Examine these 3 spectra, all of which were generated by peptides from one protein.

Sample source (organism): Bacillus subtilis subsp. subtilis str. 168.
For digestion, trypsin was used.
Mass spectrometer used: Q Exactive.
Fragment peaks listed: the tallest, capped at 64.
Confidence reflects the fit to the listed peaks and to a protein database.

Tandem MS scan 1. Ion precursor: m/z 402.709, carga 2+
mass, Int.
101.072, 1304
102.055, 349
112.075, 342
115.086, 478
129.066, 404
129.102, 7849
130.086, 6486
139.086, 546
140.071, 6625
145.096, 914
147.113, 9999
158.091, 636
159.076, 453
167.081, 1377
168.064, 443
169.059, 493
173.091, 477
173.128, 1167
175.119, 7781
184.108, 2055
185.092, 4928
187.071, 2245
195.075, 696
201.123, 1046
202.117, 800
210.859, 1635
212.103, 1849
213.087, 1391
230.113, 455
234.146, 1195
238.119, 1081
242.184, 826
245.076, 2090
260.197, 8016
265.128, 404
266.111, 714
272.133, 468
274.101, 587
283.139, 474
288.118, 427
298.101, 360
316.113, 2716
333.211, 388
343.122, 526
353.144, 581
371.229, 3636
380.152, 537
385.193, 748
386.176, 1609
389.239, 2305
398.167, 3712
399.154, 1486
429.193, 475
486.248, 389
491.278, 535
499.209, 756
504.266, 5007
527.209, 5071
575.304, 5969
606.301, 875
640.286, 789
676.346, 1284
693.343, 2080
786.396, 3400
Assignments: 147.11 = y_1 | 260.20 = y_2 | 129.10 = y_1-H2O | 130.09 = y_1-NH3 | 575.30 = y_5 | 527.21 = b_5-H2O | 504.27 = y_4 | 398.17 = b_4-H2O | 371.23 = y_3-H2O | 316.11 = int ADE | 389.24 = y_3 | 187.07 = int AD | 245.08 = int DE | 212.10 = b_2-H2O | 399.15 = b_4-NH3 | 213.09 = b_2-NH3 | 101.07 = a_1 | 676.35 = y_6 | 145.10 = int TA-CO | 242.18 = y_2-H2O | 202.12 = a_2 | 640.29 = b_6-H2O | 173.09 = int TA | 283.14 = b_3-H2O | 230.11 = b_2 | 159.08 = int AD-CO | 288.12 = int TAD | 298.10 = int ADE-H2O | 102.06 = imm. E
Candidate sequences:
1. QTADELK | 99%

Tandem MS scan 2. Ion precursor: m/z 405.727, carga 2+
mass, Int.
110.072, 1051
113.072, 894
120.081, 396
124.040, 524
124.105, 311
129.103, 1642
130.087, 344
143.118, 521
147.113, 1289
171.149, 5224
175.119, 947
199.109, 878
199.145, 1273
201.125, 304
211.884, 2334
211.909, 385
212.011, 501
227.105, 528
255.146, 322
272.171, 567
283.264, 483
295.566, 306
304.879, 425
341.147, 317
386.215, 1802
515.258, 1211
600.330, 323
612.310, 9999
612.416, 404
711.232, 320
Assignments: 612.31 = y_5 | 171.15 = a_2 | 386.22 = y_3 | 199.15 = b_2 | 515.26 = y_4 | 175.12 = y_1 | 199.11 = int PE-CO | 272.17 = y_2 | 227.11 = int PE | 255.15 = y_2-NH3 | 341.15 = int PEN
Candidate sequences:
1. VVPENPR | 99%

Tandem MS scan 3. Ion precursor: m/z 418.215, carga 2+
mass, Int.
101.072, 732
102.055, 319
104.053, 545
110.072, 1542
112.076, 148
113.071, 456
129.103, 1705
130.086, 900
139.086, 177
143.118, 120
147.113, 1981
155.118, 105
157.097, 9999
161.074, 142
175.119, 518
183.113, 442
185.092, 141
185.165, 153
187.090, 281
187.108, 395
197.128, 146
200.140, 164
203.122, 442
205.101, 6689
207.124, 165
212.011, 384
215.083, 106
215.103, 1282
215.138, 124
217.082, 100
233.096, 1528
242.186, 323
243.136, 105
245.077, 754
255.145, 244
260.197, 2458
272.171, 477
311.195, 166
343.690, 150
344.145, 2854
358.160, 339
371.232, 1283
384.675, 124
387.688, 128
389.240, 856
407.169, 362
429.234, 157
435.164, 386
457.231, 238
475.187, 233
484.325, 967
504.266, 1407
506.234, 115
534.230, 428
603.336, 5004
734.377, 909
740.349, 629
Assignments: 205.10 = a_2 | 603.34 = y_5 | 344.15 = int VDE | 260.20 = y_2 | 147.11 = y_1 | 129.10 = y_1-H2O | 233.10 = b_2 | 504.27 = y_4 | 371.23 = y_3-H2O | 215.10 = int VD | 734.38 = y_6 | 130.09 = y_1-NH3 | 389.24 = y_3 | 245.08 = int DE | 104.05 = imm. M | 187.11 = int VD-CO | 358.16 = int DEL | 242.19 = y_2-H2O | 102.06 = imm. E | 457.23 = int VDEL | 475.19 = int MVDE | 215.14 = int EL-CO | 215.08 = b_2-H2O | 243.14 = int EL | 217.08 = int DE-CO
Candidate sequences:
1. TMVDELK | 99%

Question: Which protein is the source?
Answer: Alanine--tRNA ligase (alaS, O34526).

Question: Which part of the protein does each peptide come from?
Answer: VVPENPR (56-62), QTADELK (718-724), TMVDELK (790-796).

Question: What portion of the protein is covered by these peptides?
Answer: In residues: 21 of 878, or 2%.